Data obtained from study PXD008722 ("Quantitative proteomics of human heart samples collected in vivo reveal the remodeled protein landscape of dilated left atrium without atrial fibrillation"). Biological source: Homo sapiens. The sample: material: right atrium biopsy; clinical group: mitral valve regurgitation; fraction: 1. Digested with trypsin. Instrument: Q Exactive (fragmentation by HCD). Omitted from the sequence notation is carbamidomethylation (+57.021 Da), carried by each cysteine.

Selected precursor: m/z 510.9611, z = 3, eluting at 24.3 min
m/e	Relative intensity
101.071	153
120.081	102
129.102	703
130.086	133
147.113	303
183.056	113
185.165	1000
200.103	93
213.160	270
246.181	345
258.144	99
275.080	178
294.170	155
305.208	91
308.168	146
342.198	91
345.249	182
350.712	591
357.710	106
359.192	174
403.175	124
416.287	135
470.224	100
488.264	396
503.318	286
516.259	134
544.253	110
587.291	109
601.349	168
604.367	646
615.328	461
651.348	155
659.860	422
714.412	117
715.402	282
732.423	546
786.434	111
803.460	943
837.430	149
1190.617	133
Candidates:
1. VIKNCIAQTSAVVK 99%
Modified residues: only the fixed ones
Molecular formula: C66H119N19O20S
Theoretical neutral mass: 1529.8599 Da
Precursor mass error: +1.0 ppm
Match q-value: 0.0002
From protein: Protein MIX23 (MIX23, Q4VC31)
Residues: 70-83
Species: Homo sapiens
Measured neutral mass: 1529.861 Da
Residues whose order the peaks leave open: V1-I2, N4-C5
Assigned peaks:
imm(Q) 101.071
y1-H2O 129.102
y1-NH3 130.086
y1 147.113
a2 185.165
internal AQ 200.103
b2 213.160
y2 246.181
internal SAV 258.144
internal NC 275.080
y6-NH3²⁺ 294.170
b5²⁺ 308.168
y3 345.249
y7-H2O²⁺ 357.710
internal TSAV 359.192
internal KNC 403.175
y4 416.287
y5 503.318
internal IKNC 516.259
y6 604.367
b5 615.328
y12-NH3²⁺ 651.348
y12²⁺ 659.860
y7-H2O 714.412
y7-NH3 715.402
y7 732.423
y8-NH3 786.434
y8 803.460
y11 1190.617